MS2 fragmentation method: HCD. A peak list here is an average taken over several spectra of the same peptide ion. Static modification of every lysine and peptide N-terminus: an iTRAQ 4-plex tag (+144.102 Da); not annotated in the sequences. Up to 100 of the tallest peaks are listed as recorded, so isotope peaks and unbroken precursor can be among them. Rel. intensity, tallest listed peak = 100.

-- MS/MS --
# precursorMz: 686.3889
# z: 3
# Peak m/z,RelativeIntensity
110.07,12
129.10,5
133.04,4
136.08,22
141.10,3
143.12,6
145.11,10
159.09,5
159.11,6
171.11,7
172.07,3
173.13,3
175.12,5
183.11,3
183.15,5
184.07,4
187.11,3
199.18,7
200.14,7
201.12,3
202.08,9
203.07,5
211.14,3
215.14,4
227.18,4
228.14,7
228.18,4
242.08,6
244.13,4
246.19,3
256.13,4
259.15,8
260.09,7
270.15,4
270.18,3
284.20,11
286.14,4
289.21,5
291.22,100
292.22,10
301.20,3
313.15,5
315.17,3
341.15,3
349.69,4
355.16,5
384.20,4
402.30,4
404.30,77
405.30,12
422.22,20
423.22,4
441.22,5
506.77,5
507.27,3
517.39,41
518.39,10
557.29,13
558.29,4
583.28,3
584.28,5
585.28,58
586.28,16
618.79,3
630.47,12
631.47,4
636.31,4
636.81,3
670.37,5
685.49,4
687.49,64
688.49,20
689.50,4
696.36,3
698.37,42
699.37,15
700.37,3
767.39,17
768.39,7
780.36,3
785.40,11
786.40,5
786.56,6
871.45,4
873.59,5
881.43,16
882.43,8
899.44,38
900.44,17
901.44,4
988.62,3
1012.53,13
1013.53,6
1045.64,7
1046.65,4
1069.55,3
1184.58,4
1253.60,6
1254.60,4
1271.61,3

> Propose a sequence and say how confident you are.
NYYISNIGDSVGLLIK
Estimated confidence: very high

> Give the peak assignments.
136.08: imm Y
143.12: internal IG-CO
145.11: tag ion
159.11: internal SV-CO
171.11: internal IG
173.13: internal IS-CO
183.11: internal IS-H2O
184.07: internal SN-H2O
187.11: internal SV
199.18: internal LL-CO
200.14: internal NI-CO
201.12: internal IS
202.08: internal SN
203.07: internal DS
227.18: internal LL
228.14: internal NI
242.08: internal GDS-H2O
244.13: internal SVG
259.15: b1
260.09: internal GDS
270.18: internal VGL
284.20: internal GLL
286.14: internal IGD
291.22: y1
292.22: y1 isotope
315.17: internal ISN
404.30: y2
405.30: y2 isotope
422.22: b2
423.22: b2 isotope
517.39: y3
518.39: y3 isotope
557.29: a3
558.29: a3 isotope
585.28: b3
586.28: b3 isotope
630.47: y4
631.47: y4 isotope
670.37: a4
698.37: b4
699.37: b4 isotope
700.37: b4 2nd isotope
767.39: b5-H2O
768.39: b5-H2O isotope
785.40: b5
786.40: b5 isotope
786.56: y6
871.45: a6
873.59: y7
881.43: b6-H2O
882.43: b6-H2O isotope
899.44: b6
900.44: b6 isotope
901.44: b6 2nd isotope
988.62: y8
1012.53: b7
1013.53: b7 isotope
1045.64: y9
1046.65: y9 isotope
1069.55: b8
1184.58: b9
1253.60: b10-H2O
1254.60: b10-H2O isotope
1271.61: b10

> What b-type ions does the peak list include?
b1, b2, b3, b4, b5, b6, b7, b8, b9 and b10.